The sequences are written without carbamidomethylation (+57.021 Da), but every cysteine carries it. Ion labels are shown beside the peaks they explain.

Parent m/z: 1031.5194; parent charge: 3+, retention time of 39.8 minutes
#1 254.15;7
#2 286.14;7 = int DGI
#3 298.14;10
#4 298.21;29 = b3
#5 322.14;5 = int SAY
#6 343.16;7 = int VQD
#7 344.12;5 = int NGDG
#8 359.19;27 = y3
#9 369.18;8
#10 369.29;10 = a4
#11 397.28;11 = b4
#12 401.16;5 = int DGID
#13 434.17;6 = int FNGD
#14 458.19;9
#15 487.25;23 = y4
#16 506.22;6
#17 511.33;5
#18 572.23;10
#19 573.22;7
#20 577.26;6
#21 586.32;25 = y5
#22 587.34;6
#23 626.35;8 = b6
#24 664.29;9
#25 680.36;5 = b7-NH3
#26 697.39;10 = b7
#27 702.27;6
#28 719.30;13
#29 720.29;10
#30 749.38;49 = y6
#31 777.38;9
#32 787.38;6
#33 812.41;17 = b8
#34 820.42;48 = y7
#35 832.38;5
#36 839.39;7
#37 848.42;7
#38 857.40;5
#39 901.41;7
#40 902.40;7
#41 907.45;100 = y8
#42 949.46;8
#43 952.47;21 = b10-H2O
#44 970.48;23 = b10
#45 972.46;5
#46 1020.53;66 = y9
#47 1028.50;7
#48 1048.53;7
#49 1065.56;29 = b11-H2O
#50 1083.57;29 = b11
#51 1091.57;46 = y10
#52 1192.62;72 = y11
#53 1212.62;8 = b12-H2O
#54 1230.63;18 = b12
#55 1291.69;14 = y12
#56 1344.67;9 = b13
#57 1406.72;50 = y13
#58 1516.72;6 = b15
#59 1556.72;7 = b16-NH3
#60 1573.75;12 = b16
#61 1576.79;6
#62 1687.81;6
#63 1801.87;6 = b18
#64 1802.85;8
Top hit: LLAVNDADGTIFNGDGIDVTALSAYVQDPK
P(correct): 99%
Elemental formula: C136H214N34O48 | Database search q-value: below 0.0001 | Observed mass: 3091.536 Da

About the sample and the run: The material is from Myxococcus xanthus DK 1622. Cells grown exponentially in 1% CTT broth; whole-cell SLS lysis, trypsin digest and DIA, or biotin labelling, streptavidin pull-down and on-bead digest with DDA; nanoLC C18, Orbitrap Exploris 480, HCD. The sample: strain: DK1622 background; material: cells. Digest: trypsin. Note that the data were acquired on Orbitrap Exploris 480 with HCD fragmentation.